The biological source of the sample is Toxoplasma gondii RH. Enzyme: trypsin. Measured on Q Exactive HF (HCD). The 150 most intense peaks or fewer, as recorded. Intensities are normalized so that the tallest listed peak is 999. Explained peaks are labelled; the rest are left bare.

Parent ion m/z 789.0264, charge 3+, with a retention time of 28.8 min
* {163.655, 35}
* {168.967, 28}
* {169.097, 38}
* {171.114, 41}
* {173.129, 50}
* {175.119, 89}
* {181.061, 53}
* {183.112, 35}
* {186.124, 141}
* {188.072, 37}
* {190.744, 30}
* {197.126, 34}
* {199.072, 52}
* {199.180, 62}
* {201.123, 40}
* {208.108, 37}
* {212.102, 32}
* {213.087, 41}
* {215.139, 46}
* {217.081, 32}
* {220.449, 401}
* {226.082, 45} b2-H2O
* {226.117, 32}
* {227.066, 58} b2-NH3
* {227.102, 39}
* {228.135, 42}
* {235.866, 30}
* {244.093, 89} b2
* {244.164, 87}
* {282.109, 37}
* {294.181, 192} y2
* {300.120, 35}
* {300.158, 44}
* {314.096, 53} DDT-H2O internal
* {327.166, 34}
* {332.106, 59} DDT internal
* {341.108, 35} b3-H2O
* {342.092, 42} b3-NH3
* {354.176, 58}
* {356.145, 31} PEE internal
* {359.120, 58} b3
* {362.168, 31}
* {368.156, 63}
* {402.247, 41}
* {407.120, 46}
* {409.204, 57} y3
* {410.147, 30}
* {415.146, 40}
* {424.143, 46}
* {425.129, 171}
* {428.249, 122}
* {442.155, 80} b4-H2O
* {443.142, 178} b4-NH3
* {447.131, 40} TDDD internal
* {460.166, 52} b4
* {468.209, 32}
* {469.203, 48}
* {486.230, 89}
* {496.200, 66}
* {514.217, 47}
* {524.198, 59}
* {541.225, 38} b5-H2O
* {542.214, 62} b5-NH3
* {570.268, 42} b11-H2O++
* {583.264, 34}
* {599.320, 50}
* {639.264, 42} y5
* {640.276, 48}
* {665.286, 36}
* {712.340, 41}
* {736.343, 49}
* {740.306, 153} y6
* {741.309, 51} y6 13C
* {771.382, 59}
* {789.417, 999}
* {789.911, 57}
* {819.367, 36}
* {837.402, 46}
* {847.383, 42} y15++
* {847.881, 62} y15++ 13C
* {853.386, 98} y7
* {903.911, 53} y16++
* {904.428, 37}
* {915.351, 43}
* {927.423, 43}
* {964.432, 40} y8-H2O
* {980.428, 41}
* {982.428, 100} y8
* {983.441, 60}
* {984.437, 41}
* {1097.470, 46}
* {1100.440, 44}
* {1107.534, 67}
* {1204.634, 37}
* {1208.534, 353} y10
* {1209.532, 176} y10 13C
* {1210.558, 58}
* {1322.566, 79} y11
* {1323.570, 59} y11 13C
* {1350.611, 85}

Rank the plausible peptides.
* QDDTVIGEGKNPEELTDDDFK: confident

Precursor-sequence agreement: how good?
The calculated value is m/z 789.0274, and the resulting error is -1.3 ppm.

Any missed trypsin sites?
1 missed, following K10.

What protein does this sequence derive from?
Uncharacterized protein (BN1205_013070, B9PYE0), residues 195 to 215.

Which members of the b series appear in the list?
b2, b3 and b4.